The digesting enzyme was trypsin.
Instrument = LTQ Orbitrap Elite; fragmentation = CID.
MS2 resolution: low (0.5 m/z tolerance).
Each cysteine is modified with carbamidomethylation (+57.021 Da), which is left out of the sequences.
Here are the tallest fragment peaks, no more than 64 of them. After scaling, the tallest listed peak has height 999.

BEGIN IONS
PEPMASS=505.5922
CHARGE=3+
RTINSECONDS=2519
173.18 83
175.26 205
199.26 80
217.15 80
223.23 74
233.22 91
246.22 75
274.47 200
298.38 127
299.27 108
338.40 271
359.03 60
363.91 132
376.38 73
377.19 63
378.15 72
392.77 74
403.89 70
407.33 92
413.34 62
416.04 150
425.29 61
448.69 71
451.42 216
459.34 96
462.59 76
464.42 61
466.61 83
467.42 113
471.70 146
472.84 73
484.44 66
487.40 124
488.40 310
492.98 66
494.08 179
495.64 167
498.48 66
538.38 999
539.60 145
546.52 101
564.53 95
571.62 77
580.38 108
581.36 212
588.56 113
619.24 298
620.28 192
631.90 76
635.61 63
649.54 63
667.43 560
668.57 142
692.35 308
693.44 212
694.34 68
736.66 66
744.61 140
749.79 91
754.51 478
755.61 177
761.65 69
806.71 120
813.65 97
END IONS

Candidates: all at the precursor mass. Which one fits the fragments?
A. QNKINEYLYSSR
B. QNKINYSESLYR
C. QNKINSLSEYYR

Answer: B (QNKINYSESLYR). The matched b and y ions number 6 for A, 12 for B and 8 for C.

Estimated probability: 99%
Identified fragments: [(175.26, "y(1)"), (338.40, "y(2)"), (416.04, "b(7)-18(2+)"), (451.42, "y(3)"), (459.34, "y(7)(2+)"), (467.42, "b(4)-17"), (484.44, "b(4)"), (538.38, "y(4)"), (580.38, "b(10)-18(2+) or b(5)-18"), (649.54, "y(5)-18"), (667.43, "y(5)"), (668.57, "y(5) isotope"), (754.51, "y(6)"), (755.61, "y(6) isotope"), (761.65, "b(6)")]